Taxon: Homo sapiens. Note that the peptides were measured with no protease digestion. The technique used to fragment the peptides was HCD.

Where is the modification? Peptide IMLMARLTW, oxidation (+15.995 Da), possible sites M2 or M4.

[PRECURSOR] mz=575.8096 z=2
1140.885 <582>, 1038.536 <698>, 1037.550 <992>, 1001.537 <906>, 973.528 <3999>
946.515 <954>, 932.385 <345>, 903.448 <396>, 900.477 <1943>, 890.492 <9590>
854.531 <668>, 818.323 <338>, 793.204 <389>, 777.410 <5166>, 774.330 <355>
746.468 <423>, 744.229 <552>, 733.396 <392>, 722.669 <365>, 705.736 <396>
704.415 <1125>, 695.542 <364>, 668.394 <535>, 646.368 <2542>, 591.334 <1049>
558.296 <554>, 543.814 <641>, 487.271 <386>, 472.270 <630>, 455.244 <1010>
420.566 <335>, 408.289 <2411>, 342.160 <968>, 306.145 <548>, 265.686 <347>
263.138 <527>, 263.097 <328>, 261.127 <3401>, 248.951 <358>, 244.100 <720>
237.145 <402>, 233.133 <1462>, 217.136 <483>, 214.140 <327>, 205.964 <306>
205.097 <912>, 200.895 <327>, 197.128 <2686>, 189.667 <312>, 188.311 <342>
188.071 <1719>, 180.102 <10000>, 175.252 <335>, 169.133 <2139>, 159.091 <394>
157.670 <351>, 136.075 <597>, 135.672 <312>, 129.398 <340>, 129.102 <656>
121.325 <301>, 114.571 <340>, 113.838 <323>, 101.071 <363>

Modified at M2: IM(+15.99)LMARLTW. Evidence: b2+ at 261.127, y6+ at 777.410 and y7+ at 890.492. Fits M2. Does not fit M4.

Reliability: near certain, 99%
Assigned peaks: imm W = 159.091, b2-CH4SO+ = 197.128, y1+ = 205.097, a2+ = 233.133, b2+ = 261.127, y2+ = 306.145, LMAR internal = 472.270, parent-CH4SO++ = 543.814, y5+ = 646.368, b6-CH4SO+ = 668.394, y6+ = 777.410, y7+ = 890.492, b8+ = 946.515, y8-CH4SO+ = 973.528